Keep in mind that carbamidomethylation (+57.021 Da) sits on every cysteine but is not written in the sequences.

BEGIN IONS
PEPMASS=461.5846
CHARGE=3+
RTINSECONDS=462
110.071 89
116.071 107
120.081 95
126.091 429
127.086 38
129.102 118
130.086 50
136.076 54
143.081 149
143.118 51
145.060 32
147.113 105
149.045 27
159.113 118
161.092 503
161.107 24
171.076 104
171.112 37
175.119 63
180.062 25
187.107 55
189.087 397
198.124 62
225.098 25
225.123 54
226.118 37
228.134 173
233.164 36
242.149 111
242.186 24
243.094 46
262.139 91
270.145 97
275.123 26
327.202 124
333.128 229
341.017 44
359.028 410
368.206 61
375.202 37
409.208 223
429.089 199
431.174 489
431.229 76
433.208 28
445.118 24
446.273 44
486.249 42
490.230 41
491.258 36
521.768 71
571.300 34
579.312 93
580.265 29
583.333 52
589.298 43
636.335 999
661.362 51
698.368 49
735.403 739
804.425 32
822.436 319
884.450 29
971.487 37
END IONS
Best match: AK[Acetyl]VASSVDHTLGR (strong)
Modifications: acetylation on K2
Precursor mass error: +0.4 ppm
Share of listed intensity explained: 15%
Backbone bonds with an ion: 8 of 12
Protein match: Membrane protein (SCO2900, Q9KZQ3)
Protein's organism: Streptomyces coelicolor
Measured neutral mass: 1381.732 Da
Residues whose order the peaks leave open: A1-K2, S6-V7, T10-G12
Matched peaks:
* 110.071 = immonium H
* 126.091 = immonium K(ac)-NH3
* 143.118 = immonium K(ac)
* 171.112 = b3++
* 175.119 = y1
* 225.123 = b2-NH3
* 242.149 = b2
* 446.273 = y4
* 486.249 = y9++
* 521.768 = y10++
* 571.300 = y11++
* 583.333 = y5
* 698.368 = y6
* 884.450 = y8
* 971.487 = y9

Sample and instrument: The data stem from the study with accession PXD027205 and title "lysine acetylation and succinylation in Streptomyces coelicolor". Taxonomy: Streptomyces coelicolor. Experimental condition: strain: M145; material: mycelium cells; medium: TSB with 50 mM glucose; time: log phase, 2 days. The enzyme used for digestion was trypsin. The instrument in this experiment was Q Exactive HF-X; ions were fragmented by HCD.